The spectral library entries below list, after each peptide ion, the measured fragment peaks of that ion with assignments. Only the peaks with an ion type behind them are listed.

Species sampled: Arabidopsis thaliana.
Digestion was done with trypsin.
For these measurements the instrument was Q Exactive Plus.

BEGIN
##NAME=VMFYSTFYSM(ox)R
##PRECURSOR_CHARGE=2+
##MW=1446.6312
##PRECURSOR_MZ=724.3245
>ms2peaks
104.053 ; intensité 12 "immonium M"
120.080 ; intensité 73 "immonium F"
136.076 ; intensité 42 "immonium Y"
175.120 ; intensité 23 "y(1)"
203.120 ; intensité 100 "a(2)"
231.115 ; intensité 84 "b(2)"
311.136 ; intensité 13 "internal FY"
378.182 ; intensité 20 "b(3)"
409.181 ; intensité 10 "y(3)"
508.251 ; intensité 9 "y(4)-CH4SO"
572.244 ; intensité 14 "y(4)"
655.319 ; intensité 11 "y(5)-CH4SO"
719.311 ; intensité 12 "y(5)"
756.368 ; intensité 17 "y(6)-CH4SO"
820.363 ; intensité 12 "y(6)"
843.395 ; intensité 43 "y(7)-CH4SO"
907.392 ; intensité 33 "y(7)"
1006.459 ; intensité 30 "y(8)-CH4SO"
1070.474 ; intensité 20 "y(8)"
1153.523 ; intensité 34 "y(9)-CH4SO"
1217.534 ; intensité 17 "y(9)"
END
Estimated confidence: confident

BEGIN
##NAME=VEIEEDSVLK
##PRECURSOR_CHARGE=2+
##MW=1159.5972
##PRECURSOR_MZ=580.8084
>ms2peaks
102.055 ; intensité 29 "immonium E"
129.103 ; intensité 10 "y(1)-H2O"
147.112 ; intensité 13 "y(1)"
201.123 ; intensité 100 "a(2)"
215.137 ; intensité 14 "internal EI-CO"
229.119 ; intensité 94 "b(2)"
243.133 ; intensité 11 "internal EI"
260.196 ; intensité 12 "y(2)"
342.203 ; intensité 4 "b(3)"
446.295 ; intensité 11 "y(4)"
561.326 ; intensité 9 "y(5)"
690.367 ; intensité 25 "y(6)"
801.398 ; intensité 11 "y(7)-H2O"
819.407 ; intensité 45 "y(7)"
932.480 ; intensité 54 "y(8)"
1061.528 ; intensité 13 "y(9)"
END
Estimated confidence: confident

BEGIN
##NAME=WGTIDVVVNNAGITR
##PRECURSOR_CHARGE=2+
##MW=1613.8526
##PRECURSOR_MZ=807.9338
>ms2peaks
159.091 ; intensité 48 "immonium W"
175.118 ; intensité 22 "y(1)"
187.144 ; intensité 14 "internal TI-CO"
215.136 ; intensité 10 "internal TI"
244.106 ; intensité 24 "b(2)"
276.166 ; intensité 11 "y(2)"
327.141 ; intensité 28 "b(3)-H2O"
330.165 ; intensité 11 "internal TID"
345.151 ; intensité 54 "b(3)"
446.268 ; intensité 12 "y(4)"
517.306 ; intensité 11 "y(5)"
555.256 ; intensité 16 "b(5)-H2O"
573.259 ; intensité 14 "b(5)"
631.344 ; intensité 14 "y(6)"
654.312 ; intensité 11 "b(6)-H2O"
672.333 ; intensité 10 "b(6)"
745.396 ; intensité 50 "y(7)"
844.461 ; intensité 96 "y(8)"
943.538 ; intensité 100 "y(9)"
1042.591 ; intensité 40 "y(10)"
1157.615 ; intensité 70 "y(11)"
1270.715 ; intensité 17 "y(12)"
1428.746 ; intensité 11 "y(14)"
END
Estimated confidence: confident